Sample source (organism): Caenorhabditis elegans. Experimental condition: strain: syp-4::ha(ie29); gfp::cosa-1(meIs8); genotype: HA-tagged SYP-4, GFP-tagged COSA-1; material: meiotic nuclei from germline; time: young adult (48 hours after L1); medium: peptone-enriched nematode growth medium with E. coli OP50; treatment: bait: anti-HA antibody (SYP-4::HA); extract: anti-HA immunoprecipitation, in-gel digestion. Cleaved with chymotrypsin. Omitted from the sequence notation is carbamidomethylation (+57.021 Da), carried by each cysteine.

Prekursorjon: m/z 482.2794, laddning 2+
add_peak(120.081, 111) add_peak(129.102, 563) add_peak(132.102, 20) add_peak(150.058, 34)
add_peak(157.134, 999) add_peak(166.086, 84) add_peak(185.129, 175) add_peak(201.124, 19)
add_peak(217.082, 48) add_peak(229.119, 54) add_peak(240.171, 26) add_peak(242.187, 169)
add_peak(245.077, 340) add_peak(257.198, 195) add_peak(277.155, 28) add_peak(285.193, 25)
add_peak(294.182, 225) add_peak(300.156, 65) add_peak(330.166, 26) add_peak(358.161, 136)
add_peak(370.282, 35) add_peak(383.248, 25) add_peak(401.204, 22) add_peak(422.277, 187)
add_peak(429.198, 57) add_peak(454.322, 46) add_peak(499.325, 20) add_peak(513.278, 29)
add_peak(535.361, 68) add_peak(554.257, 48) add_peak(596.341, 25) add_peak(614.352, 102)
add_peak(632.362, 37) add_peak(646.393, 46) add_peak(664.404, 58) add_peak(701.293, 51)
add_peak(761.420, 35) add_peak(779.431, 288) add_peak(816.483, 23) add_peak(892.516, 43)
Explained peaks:
m/z 166.086: y_1
m/z 294.182: y_2
m/z 422.277: y_3
m/z 535.361: y_4
m/z 664.404: y_5
m/z 779.431: y_6
m/z 892.516: y_7
m/z 185.129: b_2
m/z 300.156: b_3
m/z 429.198: b_4
m/z 277.155: y_2-NH3
m/z 646.393: y_5-H2O
m/z 761.420: y_6-H2O
m/z 157.134: a_2
m/z 401.204: a_4
m/z 201.124: int(ID-CO)
m/z 217.082: int(DE-CO)
m/z 229.119: int(ID)
m/z 242.187: int(IK)
m/z 245.077: int(DE)
m/z 257.198: int(KK)
m/z 358.161: int(IDE)
m/z 370.282: int(IKK)
m/z 499.325: int(EIKK)
m/z 120.081: immonium F
ID: AIDEIKKF (0.99)
Modifications: none | Elemental formula: C45H74N10O13 | Precursor mass error: +0.6 ppm | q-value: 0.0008 | Protein: Large ribosomal subunit protein eL31 (rpl-31, Q9U332) | Protein positions: 41-48 | Organism: Caenorhabditis elegans